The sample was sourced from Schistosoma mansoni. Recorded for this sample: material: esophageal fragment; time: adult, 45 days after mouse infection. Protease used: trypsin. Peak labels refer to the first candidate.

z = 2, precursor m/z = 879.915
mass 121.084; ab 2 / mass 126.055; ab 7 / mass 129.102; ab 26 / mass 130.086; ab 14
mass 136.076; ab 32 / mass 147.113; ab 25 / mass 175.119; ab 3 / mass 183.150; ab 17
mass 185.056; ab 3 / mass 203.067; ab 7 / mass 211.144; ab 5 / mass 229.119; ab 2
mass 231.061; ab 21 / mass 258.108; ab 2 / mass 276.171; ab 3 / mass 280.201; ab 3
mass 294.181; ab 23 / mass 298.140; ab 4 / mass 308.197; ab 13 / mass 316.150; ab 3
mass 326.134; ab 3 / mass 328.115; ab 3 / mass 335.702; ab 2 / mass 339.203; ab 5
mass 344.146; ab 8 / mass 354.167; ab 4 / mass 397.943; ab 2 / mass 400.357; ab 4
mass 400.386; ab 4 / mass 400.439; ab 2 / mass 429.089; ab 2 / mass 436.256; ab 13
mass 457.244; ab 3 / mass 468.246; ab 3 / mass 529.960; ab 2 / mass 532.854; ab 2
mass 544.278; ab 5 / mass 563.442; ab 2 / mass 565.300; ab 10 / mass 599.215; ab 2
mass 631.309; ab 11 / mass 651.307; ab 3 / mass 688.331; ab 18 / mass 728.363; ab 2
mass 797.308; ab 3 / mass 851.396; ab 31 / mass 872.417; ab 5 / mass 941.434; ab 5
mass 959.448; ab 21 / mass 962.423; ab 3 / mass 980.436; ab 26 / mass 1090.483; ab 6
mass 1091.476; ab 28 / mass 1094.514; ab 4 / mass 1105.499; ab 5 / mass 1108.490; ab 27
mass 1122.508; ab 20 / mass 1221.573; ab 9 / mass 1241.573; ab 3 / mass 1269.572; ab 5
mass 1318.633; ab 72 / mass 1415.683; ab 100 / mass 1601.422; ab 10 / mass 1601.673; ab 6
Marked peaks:
147.113,y(1)
294.181,y(2)
457.244,y(3)
544.278,y(4)
631.309,y(5)
688.331,y(6)
851.396,y(7)
980.436,y(8)
1108.490,y(9)
1221.573,y(10)
1318.633,y(11)
1415.683,y(12)
231.061,b(2)
344.146,b(3)
129.102,y(1)-H2O
130.086,y(1)-NH3
276.171,y(2)-H2O
962.423,y(8)-H2O
1090.483,y(9)-H2O
1091.476,y(9)-NH3
651.307,y(11)-NH3++
326.134,b(3)-H2O
203.067,a(2)
316.150,a(3)
183.150,int LP-CO
211.144,int LP
229.119,int DL
258.108,int QE
308.197,int LPP
339.203,int PIQ
436.256,int PPIQ
468.246,int PIQE
565.300,int PPIQE
728.363,int PPIQEY
136.076,Imm-Y
Matches:
#1 DDLPPIQEYGSSYFK (99%)
Modifications: none
Monoisotopic mass: 1757.8148 Da
Explained intensity: 80%
Neutral mass: 1757.815 Da
Order taken from the database: none